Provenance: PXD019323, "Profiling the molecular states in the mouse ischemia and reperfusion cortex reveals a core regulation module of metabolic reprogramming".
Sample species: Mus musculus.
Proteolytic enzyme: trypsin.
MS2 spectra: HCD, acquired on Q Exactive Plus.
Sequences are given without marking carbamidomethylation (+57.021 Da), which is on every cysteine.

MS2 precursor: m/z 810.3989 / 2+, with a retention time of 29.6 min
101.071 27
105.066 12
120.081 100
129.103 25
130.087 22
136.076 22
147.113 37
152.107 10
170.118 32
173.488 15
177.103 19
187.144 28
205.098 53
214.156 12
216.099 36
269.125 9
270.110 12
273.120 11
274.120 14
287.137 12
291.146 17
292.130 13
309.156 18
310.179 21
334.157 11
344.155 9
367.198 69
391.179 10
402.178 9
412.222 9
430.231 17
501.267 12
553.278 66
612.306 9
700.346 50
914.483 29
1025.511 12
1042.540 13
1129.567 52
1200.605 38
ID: FGSQASQK[+86.0368]FWGYK (0.90)
Modified residues: hydroxyisobutyrylation on K8 | Error: +3.2 ppm | Intensity explained: 83% | Bonds covered: 11 of 12 | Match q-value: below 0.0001 | Protein match: ADP-ribosylation factor GTPase-activating protein 1 (Arfgap1, V9GXM1) | Position in protein: 232-244 | Residues whose order the peaks leave open: F1-G2
Explained peaks:
101.071 → Imm-Q
120.081 → Imm-F
129.103 → y1-H2O
130.087 → y1-NH3
136.076 → Imm-Y
147.113 → y1
177.103 → a2
205.098 → b2
216.099 → int(SQ)
269.125 → int(SQA-H2O)
273.120 → int(GSQ)
274.120 → b3-H2O
287.137 → int(SQA)
292.130 → b3
310.179 → y2
334.157 → int(FW)
344.155 → int(GSQA)
367.198 → y3
391.179 → int(FWG)
402.178 → b4-H2O
412.222 → int(SQK[+86.0368]-H2O)
430.231 → int(SQK[+86.0368])
501.267 → int(ASQK[+86.0368])
553.278 → y4
700.346 → y5
914.483 → y6
1025.511 → y7-NH3
1042.540 → y7
1129.567 → y8
1200.605 → y9